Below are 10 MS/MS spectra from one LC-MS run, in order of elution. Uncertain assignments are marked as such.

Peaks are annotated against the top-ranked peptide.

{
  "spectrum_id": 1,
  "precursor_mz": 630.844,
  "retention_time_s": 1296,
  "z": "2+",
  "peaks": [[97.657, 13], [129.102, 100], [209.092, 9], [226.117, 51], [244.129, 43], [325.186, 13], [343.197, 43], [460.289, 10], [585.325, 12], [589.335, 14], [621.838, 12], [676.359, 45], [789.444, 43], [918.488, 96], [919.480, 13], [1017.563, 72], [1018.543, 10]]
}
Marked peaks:
129.102,y1-H2O
226.117,b2-H2O
244.129,b2
325.186,b3-H2O
343.197,b3
460.289,y3
585.325,b5
589.335,y4
621.838,parent-H2O^2
676.359,y5
789.444,y6
918.488,y7
1017.563,y8
Sequences that fit: {"DKVEISEK[GG]AK": "95%"}
Protein's organism: Mus musculus

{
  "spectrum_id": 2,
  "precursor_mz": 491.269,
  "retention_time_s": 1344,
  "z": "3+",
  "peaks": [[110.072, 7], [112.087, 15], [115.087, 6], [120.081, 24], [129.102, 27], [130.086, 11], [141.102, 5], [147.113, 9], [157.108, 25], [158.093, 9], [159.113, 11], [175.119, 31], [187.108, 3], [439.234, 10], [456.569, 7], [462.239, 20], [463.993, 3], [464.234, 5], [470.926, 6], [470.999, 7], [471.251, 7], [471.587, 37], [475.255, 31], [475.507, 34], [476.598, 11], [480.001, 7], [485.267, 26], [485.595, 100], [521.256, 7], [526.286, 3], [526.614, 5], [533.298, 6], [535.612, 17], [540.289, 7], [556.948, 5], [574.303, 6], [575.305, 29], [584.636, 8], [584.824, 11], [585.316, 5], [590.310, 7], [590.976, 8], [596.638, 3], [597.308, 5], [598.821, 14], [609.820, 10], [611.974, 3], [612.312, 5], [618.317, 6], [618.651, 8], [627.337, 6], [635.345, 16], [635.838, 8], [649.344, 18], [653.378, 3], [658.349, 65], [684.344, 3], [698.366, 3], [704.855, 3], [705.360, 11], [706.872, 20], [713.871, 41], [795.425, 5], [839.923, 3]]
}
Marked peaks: no assignments
Sequences that fit: no peptide assigned

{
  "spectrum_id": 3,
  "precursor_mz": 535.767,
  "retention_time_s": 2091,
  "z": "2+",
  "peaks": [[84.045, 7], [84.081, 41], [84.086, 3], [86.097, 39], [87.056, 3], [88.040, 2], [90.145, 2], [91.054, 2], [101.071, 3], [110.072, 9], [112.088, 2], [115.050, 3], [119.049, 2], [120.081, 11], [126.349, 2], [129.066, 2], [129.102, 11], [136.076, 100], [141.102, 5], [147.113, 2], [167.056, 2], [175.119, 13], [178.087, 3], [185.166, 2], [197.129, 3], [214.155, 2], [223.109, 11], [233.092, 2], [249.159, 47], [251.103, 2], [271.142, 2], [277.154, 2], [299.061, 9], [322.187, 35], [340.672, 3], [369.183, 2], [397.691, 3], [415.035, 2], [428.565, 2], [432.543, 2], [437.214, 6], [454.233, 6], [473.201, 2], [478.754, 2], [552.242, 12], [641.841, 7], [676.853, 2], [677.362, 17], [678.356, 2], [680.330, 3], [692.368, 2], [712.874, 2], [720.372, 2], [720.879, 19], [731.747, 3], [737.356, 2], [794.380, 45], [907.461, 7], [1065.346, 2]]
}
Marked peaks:
86.097,imm(L/I)
88.040,imm(D)
112.088,imm(R-NH3)
120.081,imm(F)
136.076,imm(Y)
175.119,y1
249.159,a2
277.154,b2
322.187,y2
397.691,y5^2
437.214,y3
454.233,y6^2
473.201,internal K[GG]DD
552.242,y4
794.380,y5
907.461,y6
Sequences that fit: {"YIK[GG]DDFR": "95%"}
Protein's organism: Mus musculus

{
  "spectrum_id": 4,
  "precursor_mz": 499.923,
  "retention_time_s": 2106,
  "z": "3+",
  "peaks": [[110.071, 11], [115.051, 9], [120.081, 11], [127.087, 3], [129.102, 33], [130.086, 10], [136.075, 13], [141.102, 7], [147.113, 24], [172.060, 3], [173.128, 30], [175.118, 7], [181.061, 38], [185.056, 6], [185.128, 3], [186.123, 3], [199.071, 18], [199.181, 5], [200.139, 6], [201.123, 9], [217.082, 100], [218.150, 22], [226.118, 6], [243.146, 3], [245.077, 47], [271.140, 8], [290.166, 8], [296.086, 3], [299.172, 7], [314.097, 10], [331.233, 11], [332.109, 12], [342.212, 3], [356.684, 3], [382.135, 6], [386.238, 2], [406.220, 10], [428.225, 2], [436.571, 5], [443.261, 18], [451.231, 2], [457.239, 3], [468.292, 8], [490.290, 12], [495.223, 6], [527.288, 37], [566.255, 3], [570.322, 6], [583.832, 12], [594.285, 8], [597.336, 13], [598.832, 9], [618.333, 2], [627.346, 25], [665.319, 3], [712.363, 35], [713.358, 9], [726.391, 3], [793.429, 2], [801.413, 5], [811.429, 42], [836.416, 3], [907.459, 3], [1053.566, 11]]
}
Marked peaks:
110.071,imm(H)
129.102,y1-H2O
130.086,y1-NH3
147.113,y1
185.128,internal LA
200.139,y2-H2O
201.123,y2-NH3
217.082,a2
218.150,y2
245.077,b2
290.166,y5-H2O^2
299.172,y5^2
314.097,b3-H2O
331.233,y3
332.109,b3
342.212,internal K[GG]V
356.684,y6^2
382.135,internal DEH
406.220,y7^2
443.261,internal SLK[GG]
451.231,internal EHLA
457.239,internal K[GG]VD
468.292,y4
495.223,internal DEHL
527.288,y8^2
570.322,internal LK[GG]VD
583.832,y9^2
597.336,y5
618.333,y10-H2O^2
627.346,y10^2
712.363,y6
793.429,y7-H2O
811.429,y7
1053.566,y8
Sequences that fit: {"DESLK[GG]VDEHLAK": "99%"}
Protein's organism: Mus musculus

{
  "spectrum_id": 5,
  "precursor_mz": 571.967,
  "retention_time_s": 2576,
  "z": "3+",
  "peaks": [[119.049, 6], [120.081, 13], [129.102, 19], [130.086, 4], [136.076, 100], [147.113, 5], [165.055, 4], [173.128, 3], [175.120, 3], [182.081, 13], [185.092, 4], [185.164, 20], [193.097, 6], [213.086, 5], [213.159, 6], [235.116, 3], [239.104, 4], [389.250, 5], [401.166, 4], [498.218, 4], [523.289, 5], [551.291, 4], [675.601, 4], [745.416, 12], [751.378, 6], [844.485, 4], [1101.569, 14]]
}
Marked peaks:
129.102,y1-H2O
130.086,y1-NH3
147.113,y1
185.164,a2
213.159,b2
389.250,y2
401.166,internal PDTS
498.218,internal PDTSP
551.291,y8^2
745.416,y5
844.485,y6
1101.569,y8
Sequences that fit: {"VLPDTSPC[Carbamidomethyl]VDQLK[GG]K": "90%"}

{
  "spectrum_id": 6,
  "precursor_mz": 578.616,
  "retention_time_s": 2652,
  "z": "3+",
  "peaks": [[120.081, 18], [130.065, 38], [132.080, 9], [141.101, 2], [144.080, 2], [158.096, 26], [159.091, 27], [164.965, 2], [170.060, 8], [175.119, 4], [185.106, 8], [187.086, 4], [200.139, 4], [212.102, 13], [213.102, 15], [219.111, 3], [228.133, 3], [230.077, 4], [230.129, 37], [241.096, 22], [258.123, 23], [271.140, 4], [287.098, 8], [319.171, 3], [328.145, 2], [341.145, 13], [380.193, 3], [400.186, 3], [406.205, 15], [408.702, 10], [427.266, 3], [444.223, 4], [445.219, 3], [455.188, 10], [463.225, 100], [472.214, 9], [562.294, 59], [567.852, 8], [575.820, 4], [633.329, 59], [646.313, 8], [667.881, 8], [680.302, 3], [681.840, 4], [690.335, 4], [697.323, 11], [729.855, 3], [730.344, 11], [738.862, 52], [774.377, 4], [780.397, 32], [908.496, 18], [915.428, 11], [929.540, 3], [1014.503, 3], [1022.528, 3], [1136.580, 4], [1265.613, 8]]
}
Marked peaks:
120.081,imm(F)
159.091,imm(W)
175.119,y1
212.102,internal PN
219.111,internal FA
228.133,internal AVG
230.129,a2
258.123,b2
319.171,y3
341.145,internal PNE
406.205,y4
445.219,y5-H2O
455.188,internal PNEN
463.225,y5
562.294,y6
633.329,y7
690.335,y12^2
697.323,internal PNENK[GG]
729.855,y13-H2O^2
730.344,y13-NH3^2
738.862,y13^2
774.377,y14^2
780.397,y8
1022.528,y9
1136.580,y10
1265.613,y11
Sequences that fit: {"WAPNENK[GG]FAVGSGSR": "99%"}
Protein's organism: Mus musculus

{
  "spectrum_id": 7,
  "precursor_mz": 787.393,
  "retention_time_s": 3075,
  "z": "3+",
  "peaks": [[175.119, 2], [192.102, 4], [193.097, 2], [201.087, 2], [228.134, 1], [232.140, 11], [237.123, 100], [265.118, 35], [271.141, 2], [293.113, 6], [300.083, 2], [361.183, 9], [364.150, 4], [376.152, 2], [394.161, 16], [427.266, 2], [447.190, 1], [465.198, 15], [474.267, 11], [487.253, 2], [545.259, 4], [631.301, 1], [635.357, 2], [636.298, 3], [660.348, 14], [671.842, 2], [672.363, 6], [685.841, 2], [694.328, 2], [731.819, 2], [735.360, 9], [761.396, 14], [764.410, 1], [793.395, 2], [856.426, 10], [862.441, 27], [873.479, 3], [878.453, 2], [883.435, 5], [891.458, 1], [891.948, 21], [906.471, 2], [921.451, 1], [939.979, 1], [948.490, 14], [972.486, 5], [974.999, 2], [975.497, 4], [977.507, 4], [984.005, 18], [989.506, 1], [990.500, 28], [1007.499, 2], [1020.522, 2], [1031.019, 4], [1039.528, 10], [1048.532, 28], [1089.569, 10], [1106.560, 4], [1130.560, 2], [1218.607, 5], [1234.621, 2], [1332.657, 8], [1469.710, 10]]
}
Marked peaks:
175.119,y1
201.087,internal EA
228.134,internal VQ
232.140,y2
237.123,a2
265.118,b2
293.113,internal YE
361.183,y3
364.150,internal YEA
376.152,b3-H2O
394.161,b3
427.266,internal IAK[GG]
447.190,b4-H2O
465.198,b4
474.267,y4
631.301,b6-H2O
636.298,b10^2
660.348,y5
685.841,b11^2
735.360,y12^2
761.396,y6
856.426,y13^2
862.441,y7
883.435,y14-NH3^2
891.458,b7
891.948,y14^2
939.979,y15-NH3^2
948.490,y15^2
972.486,y8-H2O
974.999,y16-H2O^2
975.497,y16-NH3^2
984.005,y16^2
990.500,y8
1039.528,y17-H2O^2
1048.532,y17^2
1089.569,y9
1218.607,y10
1332.657,y11
1469.710,y12
Sequences that fit: {"TYEAIAK[GG]HNEVQTTWLEGR": "99%"}
Protein's organism: Mus musculus

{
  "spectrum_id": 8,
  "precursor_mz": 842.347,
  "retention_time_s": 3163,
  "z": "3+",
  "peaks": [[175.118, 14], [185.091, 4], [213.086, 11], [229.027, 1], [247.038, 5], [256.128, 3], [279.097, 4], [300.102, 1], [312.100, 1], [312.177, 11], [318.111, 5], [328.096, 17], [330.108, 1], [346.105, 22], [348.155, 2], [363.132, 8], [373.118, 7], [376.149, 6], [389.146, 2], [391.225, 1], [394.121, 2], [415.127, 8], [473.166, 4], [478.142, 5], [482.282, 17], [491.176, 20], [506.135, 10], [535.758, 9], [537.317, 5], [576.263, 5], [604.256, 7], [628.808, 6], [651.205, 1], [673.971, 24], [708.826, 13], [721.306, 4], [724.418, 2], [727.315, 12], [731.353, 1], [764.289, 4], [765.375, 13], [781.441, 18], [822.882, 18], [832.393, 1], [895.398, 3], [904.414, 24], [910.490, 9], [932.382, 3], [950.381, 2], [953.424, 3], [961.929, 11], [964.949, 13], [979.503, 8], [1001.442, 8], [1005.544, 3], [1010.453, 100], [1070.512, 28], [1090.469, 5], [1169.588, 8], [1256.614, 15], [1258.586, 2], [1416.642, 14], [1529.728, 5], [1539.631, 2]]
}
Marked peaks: no assignments
Sequences that fit: no peptide assigned

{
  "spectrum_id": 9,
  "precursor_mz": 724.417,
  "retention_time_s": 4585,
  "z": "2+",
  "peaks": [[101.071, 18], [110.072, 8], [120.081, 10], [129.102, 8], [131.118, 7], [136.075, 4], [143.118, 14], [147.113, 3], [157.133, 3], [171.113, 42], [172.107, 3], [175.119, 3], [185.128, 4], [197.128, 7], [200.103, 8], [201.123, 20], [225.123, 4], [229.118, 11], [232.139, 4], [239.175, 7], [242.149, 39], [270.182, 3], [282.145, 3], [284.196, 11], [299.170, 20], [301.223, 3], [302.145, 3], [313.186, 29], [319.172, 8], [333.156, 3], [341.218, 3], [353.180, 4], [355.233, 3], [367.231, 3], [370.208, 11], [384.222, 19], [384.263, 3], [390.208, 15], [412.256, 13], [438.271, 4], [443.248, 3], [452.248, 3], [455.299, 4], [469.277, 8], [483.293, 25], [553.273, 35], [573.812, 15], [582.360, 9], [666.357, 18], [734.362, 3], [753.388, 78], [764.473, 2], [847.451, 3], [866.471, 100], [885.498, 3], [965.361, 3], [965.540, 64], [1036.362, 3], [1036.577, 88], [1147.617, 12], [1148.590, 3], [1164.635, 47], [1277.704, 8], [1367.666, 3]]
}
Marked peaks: no assignments
Sequences that fit: no peptide assigned

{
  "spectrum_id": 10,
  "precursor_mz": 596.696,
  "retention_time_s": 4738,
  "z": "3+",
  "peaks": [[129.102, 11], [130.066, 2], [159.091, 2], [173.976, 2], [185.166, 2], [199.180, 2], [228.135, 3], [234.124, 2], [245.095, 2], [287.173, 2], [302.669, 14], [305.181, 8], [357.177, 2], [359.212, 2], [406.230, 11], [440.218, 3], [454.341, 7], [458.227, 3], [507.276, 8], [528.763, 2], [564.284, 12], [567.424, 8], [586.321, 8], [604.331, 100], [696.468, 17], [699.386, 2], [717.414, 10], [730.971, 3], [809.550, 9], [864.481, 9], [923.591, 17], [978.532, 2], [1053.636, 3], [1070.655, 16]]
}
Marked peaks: no assignments
Sequences that fit: unknown

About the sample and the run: The biological material was derived from Mus musculus. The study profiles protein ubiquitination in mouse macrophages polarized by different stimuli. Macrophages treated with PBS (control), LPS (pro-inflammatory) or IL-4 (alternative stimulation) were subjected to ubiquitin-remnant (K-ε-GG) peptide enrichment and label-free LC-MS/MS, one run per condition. Recorded for this sample: material: macrophages; treatment: interleukin-4; extract: K-ε-GG ubiquitin remnant peptide enrichment. Cleaved with trypsin. The measurements used Q Exactive as the mass spectrometer and HCD for fragmentation.